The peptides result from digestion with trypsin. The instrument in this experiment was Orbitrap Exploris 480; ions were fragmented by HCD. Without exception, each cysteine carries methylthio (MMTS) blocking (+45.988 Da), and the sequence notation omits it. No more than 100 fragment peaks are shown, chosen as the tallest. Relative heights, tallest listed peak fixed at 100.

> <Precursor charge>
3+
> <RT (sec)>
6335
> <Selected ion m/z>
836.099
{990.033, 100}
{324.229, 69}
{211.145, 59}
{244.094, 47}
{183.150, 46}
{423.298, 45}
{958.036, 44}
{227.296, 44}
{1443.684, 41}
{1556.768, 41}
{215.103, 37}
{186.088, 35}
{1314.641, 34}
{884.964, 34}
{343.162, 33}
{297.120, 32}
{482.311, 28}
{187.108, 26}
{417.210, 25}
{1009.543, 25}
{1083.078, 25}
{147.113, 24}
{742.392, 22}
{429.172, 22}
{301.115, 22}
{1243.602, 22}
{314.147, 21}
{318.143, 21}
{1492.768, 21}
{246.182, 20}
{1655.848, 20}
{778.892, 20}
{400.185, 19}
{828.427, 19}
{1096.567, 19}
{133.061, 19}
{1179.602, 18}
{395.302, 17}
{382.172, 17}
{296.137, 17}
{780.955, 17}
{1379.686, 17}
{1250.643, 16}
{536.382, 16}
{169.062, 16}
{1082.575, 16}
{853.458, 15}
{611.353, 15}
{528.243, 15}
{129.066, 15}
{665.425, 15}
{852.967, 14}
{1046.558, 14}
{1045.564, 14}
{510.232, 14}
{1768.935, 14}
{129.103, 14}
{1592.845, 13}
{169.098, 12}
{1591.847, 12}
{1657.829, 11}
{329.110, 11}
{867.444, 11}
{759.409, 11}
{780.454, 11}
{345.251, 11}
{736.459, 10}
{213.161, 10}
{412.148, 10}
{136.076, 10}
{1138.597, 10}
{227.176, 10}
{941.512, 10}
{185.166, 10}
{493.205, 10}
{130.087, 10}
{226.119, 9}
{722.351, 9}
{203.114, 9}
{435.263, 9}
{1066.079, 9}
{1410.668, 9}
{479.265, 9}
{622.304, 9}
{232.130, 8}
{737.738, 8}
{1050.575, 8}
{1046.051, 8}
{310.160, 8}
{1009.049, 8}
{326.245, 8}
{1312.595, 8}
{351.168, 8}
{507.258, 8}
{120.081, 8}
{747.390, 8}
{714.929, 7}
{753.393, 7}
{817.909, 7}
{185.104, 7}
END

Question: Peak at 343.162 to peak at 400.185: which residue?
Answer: The observed gap, 57.023, agrees with the residue mass of glycine (G), 57.021.

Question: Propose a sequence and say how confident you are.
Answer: VDQGQPILVLEAM[Oxidation]K[Biotin]MEHVVK [probable]

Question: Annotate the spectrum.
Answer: [(990.03, "y15 2+"), (324.23, "PIL internal"), (423.30, "PILV internal"), (958.04, "y15-CH4SO 2+"), (1443.68, "y10"), (1556.77, "y11"), (215.10, "b2"), (1314.64, "y9"), (884.96, "y13 2+"), (343.16, "b3"), (482.31, "y4"), (187.11, "a2"), (1083.08, "y17 2+ M+1"), (147.11, "y1"), (742.39, "y6"), (429.17, "DQGQ internal"), (301.12, "DQG internal"), (1243.60, "y8"), (314.15, "QGQ internal"), (1492.77, "y11-CH4SO"), (246.18, "y2"), (1655.85, "y12"), (778.89, "y11 2+"), (400.19, "b4"), (828.43, "y12 2+"), (1096.57, "y7"), (1179.60, "y8-CH4SO"), (382.17, "b4-H2O"), (1379.69, "y10-CH4SO"), (1250.64, "y9-CH4SO"), (536.38, "PILVL internal"), (1082.58, "y17 2+"), (611.35, "y5"), (528.24, "b5"), (665.43, "PILVLE internal"), (852.97, "y13-CH4SO 2+"), (510.23, "b5-H2O"), (1768.94, "y13"), (129.10, "y1-H2O"), (1592.85, "y12-CH4SO M+1"), (1591.85, "y12-CH4SO"), (345.25, "y3"), (941.51, "y14 2+"), (130.09, "y1-NH3"), (722.35, "y10 2+"), (622.30, "y8 2+"), (1050.58, "y17-CH4SO 2+"), (326.25, "ILV internal")]

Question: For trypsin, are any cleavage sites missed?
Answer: Zero missed sites.

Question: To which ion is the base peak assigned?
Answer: m/z 990.033 is due to y15 2+, that is, the last 15 residues (PILVLEAMKMEHVVK), charge 2+.

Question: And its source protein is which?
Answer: Methylcrotonoyl-CoA carboxylase subunit alpha, mitochondrial (MCCA, Q42523), residues 686 to 705 (not unique: other genes encoding it, 2).

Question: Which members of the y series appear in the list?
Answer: y1, y2, y3, y4, y5, y6, y7, y8, y9, y10, y11, y12, y13, y14, y15 and y17.